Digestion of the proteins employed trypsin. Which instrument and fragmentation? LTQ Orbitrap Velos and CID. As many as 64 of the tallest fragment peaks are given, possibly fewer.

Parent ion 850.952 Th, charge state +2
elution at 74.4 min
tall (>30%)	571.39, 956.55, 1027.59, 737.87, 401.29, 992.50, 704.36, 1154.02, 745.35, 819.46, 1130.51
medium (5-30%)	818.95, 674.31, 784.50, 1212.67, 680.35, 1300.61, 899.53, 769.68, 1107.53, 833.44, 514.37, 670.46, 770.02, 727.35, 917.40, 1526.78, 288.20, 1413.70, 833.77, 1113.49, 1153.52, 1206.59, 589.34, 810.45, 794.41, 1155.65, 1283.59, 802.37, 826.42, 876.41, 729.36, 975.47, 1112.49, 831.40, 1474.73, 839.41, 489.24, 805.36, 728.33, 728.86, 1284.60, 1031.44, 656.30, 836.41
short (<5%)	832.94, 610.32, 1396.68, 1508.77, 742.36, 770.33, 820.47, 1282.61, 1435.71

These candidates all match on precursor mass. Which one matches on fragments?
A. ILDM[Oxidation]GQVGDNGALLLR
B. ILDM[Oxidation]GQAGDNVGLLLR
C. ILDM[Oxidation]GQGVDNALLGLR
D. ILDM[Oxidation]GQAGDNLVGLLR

Select B (ILDM[Oxidation]GQAGDNVGLLLR). Matched b and y ion counts: 15 for A, 25 for B, 14 for C and 22 for D.

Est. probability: 99%
What each peak is: 288.20 y2, 401.29 y3, 489.24 b4, 514.37 y4, 571.39 y5, 610.32 b6-64, 670.46 y6, 674.31 b6, 680.35 y13^2+, 727.35 b7-18, 728.86 y14-18^2+, 729.36 y14-17^2+, 737.87 y14^2+, 745.35 b7, 784.50 y7, 794.41 y15^2+, 802.37 b8, 818.95 parent-64^2+, 819.46 parent-64^2+ iso1, 899.53 y8, 917.40 b9, 956.55 y9, 1027.59 y10, 1031.44 b10, 1112.49 b11-18, 1113.49 b11-17, 1130.51 b11, 1155.65 y11, 1212.67 y12, 1282.61 b13-18, 1283.59 b13-17, 1300.61 b13, 1396.68 b14-17, 1413.70 b14, 1474.73 y14, 1508.77 b15-18, 1526.78 b15